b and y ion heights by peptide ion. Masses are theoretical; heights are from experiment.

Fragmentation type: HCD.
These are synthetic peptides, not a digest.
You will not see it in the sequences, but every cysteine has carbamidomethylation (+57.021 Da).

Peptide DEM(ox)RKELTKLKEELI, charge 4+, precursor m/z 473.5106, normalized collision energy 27
823.925[2] [b13 2+]; 759.403[1] [b12 2+]; 744.450[1] [y6]; 694.882[1] [b11 2+]; 676.308[1] [b5]; 631.366[1] [y5]; 630.834[1] [b10 2+]; 592.669[1] [y14 3+];
587.313[100] [b14 3+]; 574.292[2] [b9 2+]; 549.619[16] [b13 3+]; 510.245[1] [b8 2+]; 506.605[2] [b12 3+]; 463.590[1] [b11 3+]; 459.721[1] [b7 2+]; 420.892[1] [b10 3+];
403.179[2] [b6 2+]; 383.197[1] [b9 3+]; 372.729[1] [y6 2+]; 338.658[1] [b5 2+]; 245.186[1] [y2]; 245.077[1] [b2]; 132.102[21] [y1]

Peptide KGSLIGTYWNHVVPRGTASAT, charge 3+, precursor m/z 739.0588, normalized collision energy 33
1209.633[13] [y12]; 1120.579[24] [b10]; 1095.591[17] [y11]; 1044.037[15] [y20 2+]; 1015.526[6] [y19 2+]; 1013.037[5] [b19 2+]; 1006.536[11] [b9]; 972.010[5] [y18 2+];
969.521[7] [b18 2+]; 958.532[59] [y10]; 915.468[13] [y17 2+]; 859.463[100] [y9]; 858.926[21] [y16 2+]; 830.416[5] [y15 2+]; 820.456[20] [b8]; 779.892[6] [y14 2+];
760.395[95] [y8]; 728.391[11] [b13 2+]; 678.857[18] [b12 2+]; 663.342[5] [y7]; 657.393[12] [b7]; 629.322[50] [b11 2+]; 605.320[8] [y12 2+]; 556.345[5] [b6];
548.299[31] [y11 2+]; 503.771[3] [b9 2+]; 499.324[16] [b5]; 386.240[21] [b4]; 273.156[9] [b3]; 191.103[17] [y2]; 186.124[23] [b2]; 137.081[4] [b3 2+];
120.066[58] [y1]

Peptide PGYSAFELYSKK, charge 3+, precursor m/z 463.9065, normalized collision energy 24
914.498[8] [y7]; 865.409[10] [b8]; 767.430[44] [y6]; 752.325[56] [b7]; 646.830[60] [y11 2+]; 638.387[69] [y5]; 623.282[42] [b6]; 618.319[17] [y10 2+];
536.787[12] [y9 2+]; 525.303[100] [y4]; 476.214[67] [b5]; 457.753[18] [y7 2+]; 405.177[7] [b4]; 384.219[13] [y6 2+]; 362.240[38] [y3]; 319.697[26] [y5 2+];
318.145[11] [b3]; 275.208[7] [y2]; 263.155[14] [y4 2+]; 155.081[10] [b2]; 147.113[23] [y1]

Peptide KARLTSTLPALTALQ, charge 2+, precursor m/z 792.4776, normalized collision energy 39
1324.795[4] [b13]; 1152.710[6] [b11]; 1039.626[12] [b10]; 871.536[25] [b8]; 758.452[4] [b7]; 657.404[3] [b6]; 576.859[4] [b11 2+]; 520.317[13] [b10 2+];
484.798[5] [b9 2+]; 436.272[11] [b8 2+]; 356.240[3] [b3]; 260.160[23] [y2]; 147.076[100] [y1]

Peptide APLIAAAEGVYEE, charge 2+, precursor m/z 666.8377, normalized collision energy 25
1185.615[12] [b12]; 1056.572[29] [b11]; 938.410[2] [y9]; 893.509[100] [b10]; 867.373[2] [y8]; 796.336[4] [y7]; 794.441[46] [b9]; 737.419[23] [b8];
725.299[4] [y6]; 608.377[18] [b7]; 596.256[4] [y5]; 539.235[2] [y4]; 537.340[25] [b6]; 466.302[21] [b5]; 440.166[54] [y3]; 395.265[17] [b4];
282.181[10] [b3]; 277.103[41] [y2]; 169.097[3] [b2]; 148.060[65] [y1]

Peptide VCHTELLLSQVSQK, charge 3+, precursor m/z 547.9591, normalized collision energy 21
1181.598[1] [b10]; 1053.540[2] [b9]; 966.508[14] [b8]; 902.531[5] [y8]; 853.424[61] [b7]; 789.446[48] [y7]; 771.901[1] [y13 2+]; 748.382[4] [b13 2+];
740.340[34] [b6]; 691.886[2] [y12 2+]; 684.353[3] [b12 2+]; 676.362[100] [y6]; 640.837[11] [b11 2+]; 627.255[5] [b5]; 591.303[11] [b10 2+]; 589.330[21] [y5];
527.273[11] [b9 2+]; 508.311[2] [y9 2+]; 498.213[1] [b4]; 483.758[37] [b8 2+]; 461.272[21] [y4]; 451.769[7] [y8 2+]; 427.215[35] [b7 2+]; 397.165[1] [b3];
395.227[35] [y7 2+]; 370.673[10] [b6 2+]; 362.203[20] [y3]; 338.685[19] [y6 2+]; 314.131[2] [b5 2+]; 295.169[3] [y5 2+]; 275.171[3] [y2]; 260.106[1] [b2];
147.113[8] [y1]

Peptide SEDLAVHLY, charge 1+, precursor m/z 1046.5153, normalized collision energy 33
865.441[20] [b8]; 830.441[3] [y7]; 752.357[72] [b7]; 715.414[5] [y6]; 615.298[28] [b6]; 602.330[8] [y5]; 531.293[12] [y4]; 516.230[71] [b5];
445.193[31] [b4]; 432.224[100] [y3]; 332.109[62] [b3]; 295.165[9] [y2]; 217.082[8] [b2]; 182.081[4] [y1]

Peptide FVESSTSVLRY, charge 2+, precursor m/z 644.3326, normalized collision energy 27
1140.589[5] [y10]; 1041.521[100] [y9]; 912.479[47] [y8]; 825.446[21] [y7]; 738.414[18] [y6]; 637.367[15] [y5]; 570.798[1] [y10 2+]; 553.796[2] [b10 2+];
550.335[6] [y4]; 550.251[1] [b5]; 521.264[1] [y9 2+]; 463.219[8] [b4]; 451.266[8] [y3]; 376.187[11] [b3]; 338.182[6] [y2]; 247.144[40] [b2];
182.081[6] [y1]

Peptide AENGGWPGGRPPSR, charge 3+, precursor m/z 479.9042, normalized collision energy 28
823.453[1] [y8]; 683.834[4] [y13 2+]; 632.297[1] [b13 2+]; 619.313[100] [y12 2+]; 562.291[34] [y11 2+]; 533.781[12] [y10 2+]; 505.270[8] [y9 2+]; 456.257[3] [y4];
412.230[36] [y8 2+]; 372.151[1] [b4]; 363.704[2] [y7 2+]; 315.130[2] [b3]; 201.087[17] [b2]; 175.119[3] [y1]

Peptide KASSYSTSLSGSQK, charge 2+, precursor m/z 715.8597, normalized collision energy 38
1302.617[30] [y13]; 1284.607[8] [b13]; 1231.580[49] [y12]; 1156.548[6] [b12]; 1144.548[22] [y11]; 1069.516[4] [b11]; 1057.516[26] [y10]; 1012.495[6] [b10];
925.463[11] [b9]; 894.453[63] [y9]; 812.378[15] [b8]; 807.421[32] [y8]; 725.346[9] [b7]; 706.373[45] [y7]; 624.299[6] [b6]; 619.341[31] [y6];
537.267[11] [b5]; 535.262[2] [b11 2+]; 506.751[2] [b10 2+]; 506.257[100] [y5]; 419.225[51] [y4]; 374.203[8] [b4]; 362.203[33] [y3]; 287.171[19] [b3];
275.171[21] [y2]; 200.139[39] [b2]; 147.113[31] [y1]

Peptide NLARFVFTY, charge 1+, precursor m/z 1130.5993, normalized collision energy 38
1016.556[2] [y8]; 949.525[8] [b8]; 903.472[7] [y7]; 848.478[9] [b7]; 832.435[6] [y6]; 701.409[8] [b6]; 602.341[12] [b5]; 455.272[59] [b4];
430.197[3] [y3]; 299.171[43] [b3]; 283.129[10] [y2]; 228.134[100] [b2]; 182.081[5] [y1]

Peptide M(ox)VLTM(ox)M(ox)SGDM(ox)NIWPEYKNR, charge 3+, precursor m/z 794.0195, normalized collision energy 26
1067.474[62] [y17 2+]; 1010.932[83] [y16 2+]; 992.495[66] [y7]; 960.408[16] [y15 2+]; 886.890[20] [y14 2+]; 806.416[100] [y6]; 496.751[14] [y7 2+]; 461.243[15] [b4];
403.711[49] [y6 2+]; 360.195[35] [b3]; 247.111[42] [b2]; 175.119[17] [y1]

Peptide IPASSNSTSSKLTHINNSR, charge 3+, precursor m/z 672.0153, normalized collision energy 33
1444.750[1] [y13]; 1357.718[3] [y12]; 1256.671[6] [y11]; 1173.611[1] [b12]; 1169.639[6] [y10]; 1082.607[6] [y9]; 1060.527[4] [b11]; 954.512[26] [y8];
950.977[49] [y18 2+]; 902.451[99] [y17 2+]; 866.932[100] [y16 2+]; 845.400[2] [b9]; 841.427[45] [y7]; 823.416[42] [y15 2+]; 779.900[22] [y14 2+]; 740.380[36] [y6];
722.879[26] [y13 2+]; 706.362[5] [b14 2+]; 679.363[17] [y12 2+]; 628.839[12] [y11 2+]; 603.321[35] [y5]; 587.309[1] [b12 2+]; 585.323[5] [y10 2+]; 541.807[4] [y9 2+];
530.767[3] [b11 2+]; 490.237[30] [y4]; 477.759[6] [y8 2+]; 421.217[10] [y7 2+]; 376.194[4] [y3]; 370.694[18] [y6 2+]; 369.213[3] [b4]; 282.181[7] [b3];
262.151[3] [y2]; 211.144[18] [b2]; 175.119[5] [y1]

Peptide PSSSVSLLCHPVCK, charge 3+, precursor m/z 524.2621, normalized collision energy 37
1299.655[2] [y11]; 1212.623[4] [y10]; 1113.554[34] [y9]; 1068.514[1] [b10]; 1026.522[12] [y8]; 931.455[1] [b9]; 913.438[29] [y7]; 800.354[31] [y6];
771.425[1] [b8]; 737.363[2] [y13 2+]; 693.847[2] [y12 2+]; 658.341[3] [b7]; 650.331[1] [y11 2+]; 640.324[21] [y5]; 606.815[3] [y10 2+]; 557.281[11] [y9 2+];
545.257[6] [b6]; 534.761[1] [b10 2+]; 513.765[5] [y8 2+]; 503.265[100] [y4]; 458.225[4] [b5]; 457.223[5] [y7 2+]; 406.212[11] [y3]; 400.681[5] [y6 2+];
359.156[6] [b4]; 320.665[4] [y5 2+]; 307.143[57] [y2]; 272.124[3] [b3]; 252.136[1] [y4 2+]; 185.092[21] [b2]; 147.113[10] [y1]